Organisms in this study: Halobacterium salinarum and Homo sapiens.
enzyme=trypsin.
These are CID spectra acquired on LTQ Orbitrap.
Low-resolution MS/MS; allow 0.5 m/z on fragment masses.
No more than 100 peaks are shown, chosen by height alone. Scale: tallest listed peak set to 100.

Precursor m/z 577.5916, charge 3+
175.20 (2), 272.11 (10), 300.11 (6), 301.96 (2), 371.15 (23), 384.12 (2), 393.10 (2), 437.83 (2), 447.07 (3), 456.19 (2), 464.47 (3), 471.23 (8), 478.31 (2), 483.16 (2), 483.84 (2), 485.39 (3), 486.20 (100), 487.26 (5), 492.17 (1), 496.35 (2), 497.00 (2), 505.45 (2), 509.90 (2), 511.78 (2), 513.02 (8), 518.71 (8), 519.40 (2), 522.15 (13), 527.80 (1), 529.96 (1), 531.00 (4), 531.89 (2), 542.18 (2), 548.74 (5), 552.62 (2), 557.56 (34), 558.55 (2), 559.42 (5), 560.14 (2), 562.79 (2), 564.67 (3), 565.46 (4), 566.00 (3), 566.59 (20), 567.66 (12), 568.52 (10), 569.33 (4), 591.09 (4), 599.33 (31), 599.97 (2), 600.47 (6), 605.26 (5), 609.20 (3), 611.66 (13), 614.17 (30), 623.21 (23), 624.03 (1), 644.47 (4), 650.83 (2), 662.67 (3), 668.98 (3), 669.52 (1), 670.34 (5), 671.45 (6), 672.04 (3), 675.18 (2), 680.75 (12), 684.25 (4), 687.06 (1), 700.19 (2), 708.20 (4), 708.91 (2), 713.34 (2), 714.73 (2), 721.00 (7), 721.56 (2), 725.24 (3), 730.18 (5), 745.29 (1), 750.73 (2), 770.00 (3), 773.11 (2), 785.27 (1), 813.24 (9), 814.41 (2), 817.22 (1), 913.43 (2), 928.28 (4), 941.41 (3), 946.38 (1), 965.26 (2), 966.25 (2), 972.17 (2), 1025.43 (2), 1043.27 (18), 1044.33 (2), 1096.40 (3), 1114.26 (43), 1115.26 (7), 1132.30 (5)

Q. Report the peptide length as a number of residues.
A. 14 residues in total.

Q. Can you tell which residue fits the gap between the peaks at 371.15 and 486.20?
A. The gap equals 115.05 and corresponds to aspartate (D), which has a residue mass of 115.03.

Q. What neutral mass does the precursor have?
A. Subtract 1.00728 from the m/z and multiply the result by 3: 1729.753 Da.

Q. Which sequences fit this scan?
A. EWDRDEDDALDVPR
Reliability: 0.99
Other candidates: none close

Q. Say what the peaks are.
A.
272.11 → y2
371.15 → y3
486.20 → y4
599.33 → y5
670.34 → y6
708.20 → y12^2+
1132.30 → b9
566.59 → b9^2+
623.21 → b10^2+
680.75 → b11^2+
684.25 → b5-H2O
813.24 → b6-H2O
928.28 → b7-H2O
1043.27 → b8-H2O
522.15 → b8-H2O^2+
1114.26 → b9-H2O
557.56 → b9-H2O^2+
614.17 → b10-H2O^2+
487.26 → y4 isotope
814.41 → b6-H2O isotope
1115.26 → b9-H2O isotope